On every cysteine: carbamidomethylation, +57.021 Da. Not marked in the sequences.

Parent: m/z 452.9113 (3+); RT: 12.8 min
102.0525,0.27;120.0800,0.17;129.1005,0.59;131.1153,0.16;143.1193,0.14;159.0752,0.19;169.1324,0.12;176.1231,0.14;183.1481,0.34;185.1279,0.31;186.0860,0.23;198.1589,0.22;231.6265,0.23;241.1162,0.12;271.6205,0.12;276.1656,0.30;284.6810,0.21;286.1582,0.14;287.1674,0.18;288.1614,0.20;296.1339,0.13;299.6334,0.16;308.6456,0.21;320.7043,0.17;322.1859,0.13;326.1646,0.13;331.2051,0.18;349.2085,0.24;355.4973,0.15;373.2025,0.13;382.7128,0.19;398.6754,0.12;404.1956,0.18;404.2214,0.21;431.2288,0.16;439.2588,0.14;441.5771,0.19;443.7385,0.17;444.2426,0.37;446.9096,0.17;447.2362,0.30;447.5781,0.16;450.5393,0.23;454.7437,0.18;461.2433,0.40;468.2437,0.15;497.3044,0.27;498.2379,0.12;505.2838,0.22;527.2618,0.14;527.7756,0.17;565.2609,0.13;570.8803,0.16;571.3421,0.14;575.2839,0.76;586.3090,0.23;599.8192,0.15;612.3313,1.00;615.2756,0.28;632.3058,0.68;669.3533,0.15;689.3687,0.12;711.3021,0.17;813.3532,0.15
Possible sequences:
- GTKPIDLGNGQTR (firm)
Modified residues: none | Elemental formula: C56H97N19O20 | Precursor mass error: -2.7 ppm | Matched intensity: 38% | Source protein: Fumarylacetoacetase (FAH, P16930) | Residues: 369-381 | Taxon: Homo sapiens | Residues the ladder does not order: G1-T2, P4-I5, T12-R13
Peak labels: 159.0752 is b2; 276.1656 is y2; 287.1674 is b3; 373.2025 is y7++; 382.7128 is b8-H2O++; 404.2214 is y3; 446.9096 is prec-H2O+++; 447.2362 is prec-NH3+++; 461.2433 is y4; 468.2437 is b10-H2O++; 497.3044 is b5; 527.2618 is y10-NH3++; 575.2839 is y5; 599.8192 is y11++; 612.3313 is b6; 615.2756 is y6-NH3; 632.3058 is y6

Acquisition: Sample: Homo sapiens. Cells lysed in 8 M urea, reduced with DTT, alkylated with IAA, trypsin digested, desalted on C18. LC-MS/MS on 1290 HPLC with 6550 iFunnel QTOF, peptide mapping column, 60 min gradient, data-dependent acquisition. Experimental condition: strain: HepaRG; material: differentiated HepaRG cells; genotype: vector control. Proteins were subjected to digestion with trypsin. Instrument = 6550 iFunnel Q-TOF LC/MS.